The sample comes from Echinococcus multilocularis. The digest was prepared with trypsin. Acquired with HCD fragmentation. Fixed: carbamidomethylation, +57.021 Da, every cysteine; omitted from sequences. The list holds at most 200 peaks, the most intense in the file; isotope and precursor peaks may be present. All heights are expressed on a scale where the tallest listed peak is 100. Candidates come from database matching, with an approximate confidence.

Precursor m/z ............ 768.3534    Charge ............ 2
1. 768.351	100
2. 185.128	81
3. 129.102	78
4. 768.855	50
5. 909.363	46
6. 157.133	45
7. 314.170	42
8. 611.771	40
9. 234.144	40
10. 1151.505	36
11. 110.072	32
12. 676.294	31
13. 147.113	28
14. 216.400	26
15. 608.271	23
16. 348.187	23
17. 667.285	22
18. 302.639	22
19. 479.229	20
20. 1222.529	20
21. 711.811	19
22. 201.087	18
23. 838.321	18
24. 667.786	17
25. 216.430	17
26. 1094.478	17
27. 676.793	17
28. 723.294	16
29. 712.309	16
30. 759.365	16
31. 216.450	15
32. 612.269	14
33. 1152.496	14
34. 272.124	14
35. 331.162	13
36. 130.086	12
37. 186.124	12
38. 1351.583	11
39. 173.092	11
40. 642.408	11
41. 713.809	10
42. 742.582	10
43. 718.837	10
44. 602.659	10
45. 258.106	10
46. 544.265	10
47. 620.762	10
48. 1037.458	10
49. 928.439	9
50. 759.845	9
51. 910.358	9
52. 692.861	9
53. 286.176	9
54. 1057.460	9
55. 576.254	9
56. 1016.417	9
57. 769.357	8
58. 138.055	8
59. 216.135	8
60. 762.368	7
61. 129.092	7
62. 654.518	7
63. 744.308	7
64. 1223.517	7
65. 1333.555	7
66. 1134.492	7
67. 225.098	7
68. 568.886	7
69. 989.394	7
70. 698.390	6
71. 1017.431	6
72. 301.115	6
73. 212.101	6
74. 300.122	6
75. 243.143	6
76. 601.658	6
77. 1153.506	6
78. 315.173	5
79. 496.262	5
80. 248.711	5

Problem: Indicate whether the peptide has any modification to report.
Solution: None to report.

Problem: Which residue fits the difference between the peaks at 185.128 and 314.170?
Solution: Here the gap is 129.042, a match for glutamate (E) with its residue mass of 129.043.

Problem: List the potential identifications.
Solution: LAEAGGKADDEMNSK - almost certain, 99%

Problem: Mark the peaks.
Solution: 768.35 parent++; 185.13 b2; 129.10 y1-H2O; 768.86 parent++ 13C; 909.36 y8; 157.13 a2; 314.17 b3; 611.77 y12++; 234.14 y2; 1151.51 y11; 676.29 y13++; 147.11 y1; 608.27 y5; 348.19 y3; 667.29 y13-H2O++; 479.23 y4; 1222.53 y12; 711.81 y14++; 201.09 internal AE; 838.32 y7; 667.79 y13-H2O++ 13C; 1094.48 y10; 676.79 y13++ 13C; 723.29 y6; 712.31 y14++ 13C; 612.27 y12++ 13C; 272.12 internal AEA; 331.16 y3-NH3; 130.09 y1-NH3; 186.12 internal GK; 1351.58 y13; 173.09 internal AE-CO; 258.11 internal EAG; 1037.46 y9; 928.44 b10; 759.85 parent-NH3++; 910.36 y8 13C; 286.18 a3; 576.25 y11++; 769.36 parent++ 13C2; 216.14 y2-H2O; 1333.56 y13-H2O; 698.39 b8; 243.14 internal GGK; 315.17 b3 13C

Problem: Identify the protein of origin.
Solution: Eukaryotic translation initiation factor 3 subunit G (EmuJ_000068000, A0A087VXR7), residues 97 to 111.

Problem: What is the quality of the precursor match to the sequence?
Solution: Referenced to the computed m/z of 768.3539, the error is -0.7 ppm.